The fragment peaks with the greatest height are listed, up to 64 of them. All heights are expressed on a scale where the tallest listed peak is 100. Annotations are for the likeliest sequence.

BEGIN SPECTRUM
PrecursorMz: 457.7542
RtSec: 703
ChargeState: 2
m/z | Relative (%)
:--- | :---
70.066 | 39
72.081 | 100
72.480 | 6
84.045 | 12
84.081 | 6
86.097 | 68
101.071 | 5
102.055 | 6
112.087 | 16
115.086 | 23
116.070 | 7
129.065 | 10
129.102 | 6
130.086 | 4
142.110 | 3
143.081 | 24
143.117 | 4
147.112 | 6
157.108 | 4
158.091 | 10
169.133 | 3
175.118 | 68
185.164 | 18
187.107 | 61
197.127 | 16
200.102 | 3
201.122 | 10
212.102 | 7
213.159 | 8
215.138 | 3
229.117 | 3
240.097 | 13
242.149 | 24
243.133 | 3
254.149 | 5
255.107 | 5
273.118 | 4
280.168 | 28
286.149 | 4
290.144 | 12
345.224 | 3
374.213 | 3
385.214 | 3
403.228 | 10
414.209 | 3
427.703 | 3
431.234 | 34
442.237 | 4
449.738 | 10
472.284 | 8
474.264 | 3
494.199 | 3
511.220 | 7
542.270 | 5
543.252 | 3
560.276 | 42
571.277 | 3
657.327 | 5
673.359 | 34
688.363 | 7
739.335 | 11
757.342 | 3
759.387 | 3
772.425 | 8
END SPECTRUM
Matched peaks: 72.081 (imm V); 86.097 (imm L/I); 175.118 (y1); 560.276 (y5); 431.234 (y4); 673.359 (y6); 242.149 (b3); 143.081 (b2); 115.086 (a2); 185.164 (int. VI-28); 112.087 (imm R-17); 84.045 (imm E-18); 158.091 (y1-17); 129.065 (int. GA); 772.425 (y7); 213.159 (int. VI); 102.055 (imm E); 101.071 (imm Q); 542.270 (y5-18); 286.149 (y2-17); 157.108 (y1-18); 215.138 (int. IE-28); 243.133 (int. IE); 200.102 (int. AQ); 374.213 (y3); 414.209 (y4-17); 543.252 (y5-17)
Candidate: AAVIEGAQR
P(correct): 0.99
PTMs: none; Formula: C38H67N13O13; Calculated mass: 913.4981 Da; Precursor error: -4.7 ppm; Intensity explained: 62%; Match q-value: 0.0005; Protein match: ATP-dependent zinc metalloprotease FtsH (ftsH, A0A0K2GHB2); Taxon: Nitrospira moscoviensis

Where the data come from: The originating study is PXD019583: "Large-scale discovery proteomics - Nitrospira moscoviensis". Organism: Nitrospira moscoviensis. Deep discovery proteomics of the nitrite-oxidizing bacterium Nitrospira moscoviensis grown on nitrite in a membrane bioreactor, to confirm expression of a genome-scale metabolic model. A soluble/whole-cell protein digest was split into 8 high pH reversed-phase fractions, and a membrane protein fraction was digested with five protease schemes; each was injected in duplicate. The sample: run type: fraction series; strain: M-1; genome: NZ_CP011801.1; material: cells; medium: NOB mineral salts medium with nitrite; setting: membrane bioreactor, steady state; extract: soluble protein fraction, high pH reversed-phase fractionated; fraction: high pH fraction 1. Cleaved with trypsin. The data come from Q Exactive.